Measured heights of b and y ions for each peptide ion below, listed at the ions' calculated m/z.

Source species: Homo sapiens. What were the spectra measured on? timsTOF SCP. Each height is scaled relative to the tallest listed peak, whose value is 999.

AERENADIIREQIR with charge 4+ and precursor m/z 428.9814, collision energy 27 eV
288.203 345 "y2", 300.640 252 "b5++"
351.206 93 "y5++", 357.188 430 "b3"
407.748 999 "y6++", 416.262 248 "y3"
464.290 707 "y7++", 486.231 479 "b4"
521.804 418 "y8++", 545.304 175 "y4"
557.322 418 "y9++", 600.274 227 "b5"
614.344 560 "y10++", 701.405 366 "y5"
786.338 321 "b7"

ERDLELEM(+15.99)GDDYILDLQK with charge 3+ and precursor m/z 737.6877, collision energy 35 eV
275.171 556 "y2", 446.761 999 "y7++"
503.282 478 "y4", 504.274 394 "y8++"
514.262 422 "b4", 516.737 626 "b8++"
616.366 879 "y5", 643.305 366 "b5"
660.275 816 "b11++", 663.816 605 "y11++"
729.451 295 "y6", 741.806 302 "b12++"
756.389 394 "b6", 885.431 302 "b7"
892.514 380 "y7", 1007.541 415 "y8"
1122.568 63 "y9", 1179.589 422 "y10"
1319.542 619 "b11", 1326.625 352 "y11"

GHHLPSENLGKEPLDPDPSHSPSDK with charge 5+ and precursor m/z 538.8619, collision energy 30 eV
332.147 682 "b3", 335.661 810 "y6++"
349.172 605 "y3", 379.177 394 "y7++"
379.683 605 "b7++", 427.704 666 "y8++"
436.704 999 "b8++", 445.231 910 "b4"
446.225 250 "y4", 485.217 627 "y9++"
493.246 910 "b9++", 533.257 422 "y5"
533.744 644 "y10++", 542.283 588 "b5"
585.804 472 "b11++", 591.257 716 "y11++"
629.315 183 "b6", 647.799 794 "y12++"
650.326 710 "b12++", 670.315 477 "y6"
698.852 721 "b13++", 757.348 61 "y7"
758.358 322 "b7", 812.908 533 "b15++"
854.400 583 "y8", 861.434 72 "b16++"
872.401 555 "b8", 969.427 483 "y9"
985.485 155 "b9", 1066.480 377 "y10"

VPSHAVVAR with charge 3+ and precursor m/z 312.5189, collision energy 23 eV
246.156 249 "y2", 326.698 323 "y6++"
345.224 344 "y3", 370.214 277 "y7++"
418.741 201 "y8++", 421.219 141 "b4"
444.293 421 "y4", 492.257 105 "b5"
515.330 999 "y5", 591.325 163 "b6"
652.389 155 "y6", 739.421 208 "y7"

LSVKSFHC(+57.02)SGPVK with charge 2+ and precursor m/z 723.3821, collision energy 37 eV
343.234 519 "y3", 647.318 999 "y6"
784.377 679 "y7", 931.445 650 "y8"
1018.477 377 "y9", 1146.572 659 "y10"
1299.651 236 "b12", 1332.673 226 "y12"

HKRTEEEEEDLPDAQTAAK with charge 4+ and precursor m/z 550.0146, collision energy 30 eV
289.187 203 "y3", 390.235 125 "y4"
401.209 701 "y8++", 422.262 107 "b3"
455.723 215 "b7++", 518.293 272 "y5"
520.244 485 "b8++", 523.310 107 "b4"
584.765 548 "b9++", 589.330 185 "y6"
642.279 999 "b10++", 644.307 211 "y12++"
652.353 18 "b5", 698.821 272 "b11++"
704.357 354 "y7", 708.828 18 "y13++"
781.395 129 "b6", 801.410 256 "y8"
840.379 220 "b14++", 910.438 175 "b7"
1039.480 185 "b8"